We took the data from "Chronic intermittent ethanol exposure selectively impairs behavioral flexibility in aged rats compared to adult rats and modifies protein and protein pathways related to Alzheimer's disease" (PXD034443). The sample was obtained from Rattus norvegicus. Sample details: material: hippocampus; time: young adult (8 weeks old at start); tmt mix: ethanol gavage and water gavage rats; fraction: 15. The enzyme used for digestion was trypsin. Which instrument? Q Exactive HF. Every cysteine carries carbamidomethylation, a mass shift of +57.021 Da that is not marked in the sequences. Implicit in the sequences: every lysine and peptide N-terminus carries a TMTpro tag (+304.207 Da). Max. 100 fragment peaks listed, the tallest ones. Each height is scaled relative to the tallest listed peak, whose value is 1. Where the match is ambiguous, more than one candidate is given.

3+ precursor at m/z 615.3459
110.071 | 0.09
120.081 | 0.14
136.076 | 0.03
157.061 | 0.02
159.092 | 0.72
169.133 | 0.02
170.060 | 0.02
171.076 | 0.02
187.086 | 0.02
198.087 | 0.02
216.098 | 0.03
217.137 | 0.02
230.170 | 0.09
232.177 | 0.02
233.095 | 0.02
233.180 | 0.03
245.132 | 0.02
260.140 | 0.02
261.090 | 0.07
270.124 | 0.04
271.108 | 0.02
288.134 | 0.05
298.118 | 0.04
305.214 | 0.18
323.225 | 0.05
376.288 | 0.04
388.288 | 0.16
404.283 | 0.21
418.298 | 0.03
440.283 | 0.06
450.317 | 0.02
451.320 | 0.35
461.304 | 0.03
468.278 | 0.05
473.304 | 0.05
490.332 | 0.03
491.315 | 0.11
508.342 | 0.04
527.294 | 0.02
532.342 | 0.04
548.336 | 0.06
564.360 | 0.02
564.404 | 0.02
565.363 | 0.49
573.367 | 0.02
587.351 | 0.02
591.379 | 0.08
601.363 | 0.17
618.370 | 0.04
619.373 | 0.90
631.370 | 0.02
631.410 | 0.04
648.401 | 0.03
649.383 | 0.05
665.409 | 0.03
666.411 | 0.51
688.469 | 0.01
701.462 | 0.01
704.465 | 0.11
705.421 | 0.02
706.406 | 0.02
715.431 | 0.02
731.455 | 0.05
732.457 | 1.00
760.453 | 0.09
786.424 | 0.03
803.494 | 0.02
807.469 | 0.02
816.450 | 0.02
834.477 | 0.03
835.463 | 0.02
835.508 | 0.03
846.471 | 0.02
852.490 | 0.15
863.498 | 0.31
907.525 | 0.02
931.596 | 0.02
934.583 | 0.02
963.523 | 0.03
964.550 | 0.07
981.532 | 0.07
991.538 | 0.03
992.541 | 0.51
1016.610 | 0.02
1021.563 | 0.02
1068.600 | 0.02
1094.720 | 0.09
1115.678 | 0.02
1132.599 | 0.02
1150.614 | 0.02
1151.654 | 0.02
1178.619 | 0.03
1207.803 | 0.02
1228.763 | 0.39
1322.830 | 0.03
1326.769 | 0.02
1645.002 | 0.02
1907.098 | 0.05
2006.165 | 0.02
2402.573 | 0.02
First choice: VSQLMEWTNK, firm, 99%
Chemical formula: C70[13C]14H136N16[15N]4O23S
Precursor error: -0.0 ppm
Share of listed intensity explained: 73%
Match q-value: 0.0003
Annotation: y1 451.32, y2 565.36, y3 666.41, y4 852.49, y5 981.53, b1 404.28, b2 491.32, b3 619.37, b4 732.46, b5 863.50, b6 992.54, b7 1178.62, y2-NH3 548.34, y3-H2O 648.40, y3-NH3 649.38, y4-H2O 834.48, y4-NH3 835.46, y5-H2O 963.52, b2-H2O 473.30, b3-H2O 601.36, b4-NH3 715.43, b5-NH3 846.47, a1 376.29, a3 591.38, a4 704.47, a5 835.51, a6 964.55, internal-SQ-H2O 198.09, internal-SQ 216.10, internal-LM-CO 217.14, internal-ME-CO 233.10, internal-LM 245.13, internal-WT-CO 260.14, internal-ME 261.09, internal-WT-H2O 270.12, internal-WT 288.13, imm. W 159.09, cleaved tag 305.21